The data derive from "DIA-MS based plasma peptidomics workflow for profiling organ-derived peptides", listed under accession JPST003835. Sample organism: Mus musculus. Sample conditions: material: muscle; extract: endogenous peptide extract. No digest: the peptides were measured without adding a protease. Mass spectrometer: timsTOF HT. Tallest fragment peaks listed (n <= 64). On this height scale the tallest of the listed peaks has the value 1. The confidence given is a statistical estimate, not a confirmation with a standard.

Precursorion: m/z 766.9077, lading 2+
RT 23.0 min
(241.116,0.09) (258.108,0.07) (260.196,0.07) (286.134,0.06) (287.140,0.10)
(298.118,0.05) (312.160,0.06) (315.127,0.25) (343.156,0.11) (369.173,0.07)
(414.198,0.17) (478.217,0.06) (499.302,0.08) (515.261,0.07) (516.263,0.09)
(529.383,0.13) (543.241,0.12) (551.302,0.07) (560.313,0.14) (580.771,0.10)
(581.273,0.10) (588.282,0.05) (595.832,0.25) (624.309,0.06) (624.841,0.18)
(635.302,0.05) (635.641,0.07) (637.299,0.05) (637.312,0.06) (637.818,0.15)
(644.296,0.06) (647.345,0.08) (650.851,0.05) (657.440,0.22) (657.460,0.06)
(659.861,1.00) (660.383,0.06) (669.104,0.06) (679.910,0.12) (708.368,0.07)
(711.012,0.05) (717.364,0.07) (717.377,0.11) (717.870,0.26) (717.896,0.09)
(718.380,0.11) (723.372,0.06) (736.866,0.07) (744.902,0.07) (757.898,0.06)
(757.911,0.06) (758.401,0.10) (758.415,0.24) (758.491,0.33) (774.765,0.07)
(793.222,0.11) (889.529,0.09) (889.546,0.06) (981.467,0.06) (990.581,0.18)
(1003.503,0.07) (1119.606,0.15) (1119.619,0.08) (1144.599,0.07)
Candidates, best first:
* VDAGAETMTQRLLK | 99%
Calculated monoisotopic mass: 1531.8028 Da
Backbone bonds with an ion: 11 of 13
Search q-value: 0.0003
Protein match: Adenylate kinase isoenzyme 1 (Ak1, Q9R0Y5)
Position in protein: 118-131
Species: Mus musculus
Measured neutral mass: 1531.801 Da
Marked peaks:
- y2, 260.196
- y4, 529.383
- y5, 657.440
- y6, 758.491
- y7, 889.529
- y8, 990.581
- y9, 1119.619
- y9++, 560.313
- y10++, 595.832
- y12++, 659.861
- y13++, 717.377
- b5, 414.198
- b6, 543.241
- b11++, 580.771
- b12++, 637.312
- y9-H2O++, 551.302
- y12-H2O++, 650.851
- y13-H2O++, 708.368
- precursor-H2O++, 757.898
- precursor-NH3++, 758.401
- int GAE, 258.108
- int DAGA, 315.127
- int TQRL, 499.302
- b11++ iso1, 581.273